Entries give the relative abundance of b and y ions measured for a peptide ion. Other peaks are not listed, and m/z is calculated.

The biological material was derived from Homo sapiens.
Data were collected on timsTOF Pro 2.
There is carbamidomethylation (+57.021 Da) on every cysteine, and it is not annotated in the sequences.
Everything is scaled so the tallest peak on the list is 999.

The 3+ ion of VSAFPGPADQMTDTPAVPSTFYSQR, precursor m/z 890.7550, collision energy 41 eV
626.82 683 y11^2
888.42 977 y7
985.47 242 y8
1084.54 646 y9
1101.50 999 b11
1252.63 558 y11
1418.63 801 b14

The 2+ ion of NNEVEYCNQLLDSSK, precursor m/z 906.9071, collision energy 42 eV
229.09 999 b2
358.14 555 b3
436.20 883 y4
549.29 893 y5
586.25 602 b5
662.37 486 y6
749.31 534 b6
904.47 418 y8
1064.50 449 y9
1227.57 476 y10
1356.61 745 y11

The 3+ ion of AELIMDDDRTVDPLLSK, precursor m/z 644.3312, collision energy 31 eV
314.17 210 b3
347.23 195 y3
427.26 154 b4
557.37 500 y5
558.30 305 b5
580.77 225 b10^2
629.84 241 y11^2
672.39 211 y6
687.35 546 y12^2
752.87 999 y13^2
771.46 139 y7
809.41 466 y14^2
865.95 487 y15^2
872.51 155 y8
903.38 309 b8
930.47 185 y16^2